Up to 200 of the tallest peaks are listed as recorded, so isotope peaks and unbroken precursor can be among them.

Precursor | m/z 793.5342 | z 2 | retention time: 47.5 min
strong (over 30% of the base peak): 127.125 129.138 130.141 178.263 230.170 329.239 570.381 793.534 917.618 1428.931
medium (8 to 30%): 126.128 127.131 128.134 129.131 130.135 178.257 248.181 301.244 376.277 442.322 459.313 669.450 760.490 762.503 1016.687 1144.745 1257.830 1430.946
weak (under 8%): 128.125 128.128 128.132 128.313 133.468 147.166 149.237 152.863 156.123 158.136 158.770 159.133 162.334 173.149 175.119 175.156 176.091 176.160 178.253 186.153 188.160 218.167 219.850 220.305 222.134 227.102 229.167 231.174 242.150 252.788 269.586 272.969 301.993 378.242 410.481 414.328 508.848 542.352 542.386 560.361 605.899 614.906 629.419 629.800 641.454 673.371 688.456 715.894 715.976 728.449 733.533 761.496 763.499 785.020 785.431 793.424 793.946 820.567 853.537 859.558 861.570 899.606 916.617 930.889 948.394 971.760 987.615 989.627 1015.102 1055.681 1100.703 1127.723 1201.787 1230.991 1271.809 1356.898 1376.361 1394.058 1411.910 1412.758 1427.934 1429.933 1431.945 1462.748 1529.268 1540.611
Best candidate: (+229.16)-VIQVPSK(+229.16)K(+229.16) (99%)
Molecular formula: C65[13C]12H135N14[15N]3O17; Calculated monoisotopic mass: 1585.0535 Da; Backbone bonds with an ion: 7 of 7
What each peak is:
y1: 376.277
y2: 733.533
y3: 820.567
y4: 917.618
y4²⁺: 459.313
y5: 1016.687
y5²⁺: 508.848
y6: 1144.745
y7: 1257.830
y7²⁺: 629.419
b1: 329.239
b2: 442.322
b3: 570.381
b4: 669.450
b6: 853.537
b7²⁺: 605.899
y4-H2O: 899.606
y6-NH3: 1127.723
a1: 301.244
a2: 414.328
a3: 542.386
a4: 641.454
p-NH3²⁺: 785.020
p²⁺: 793.534
internal IQ: 242.150
internal PSK(+229.16): 542.352
whole tag: 230.170
tag reporter: 126.128
tag reporter: 127.125
tag reporter: 127.131
tag reporter: 128.125
tag reporter: 128.128
tag reporter: 128.132
tag reporter: 128.134
tag reporter: 129.131
tag reporter: 129.138
tag reporter: 130.135
tag reporter: 130.141
whole tag isotope: 231.174

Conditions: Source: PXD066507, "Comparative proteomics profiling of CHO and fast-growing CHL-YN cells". The sample derives from Cricetulus griseus. Sample conditions: tmt channels: CHO-K1-IgG cells, CHL-YN-IgG cells, lung tissue (triplicates); fraction: 23. Protease for the digest: trypsin. Acquired on Orbitrap Fusion Lumos with HCD.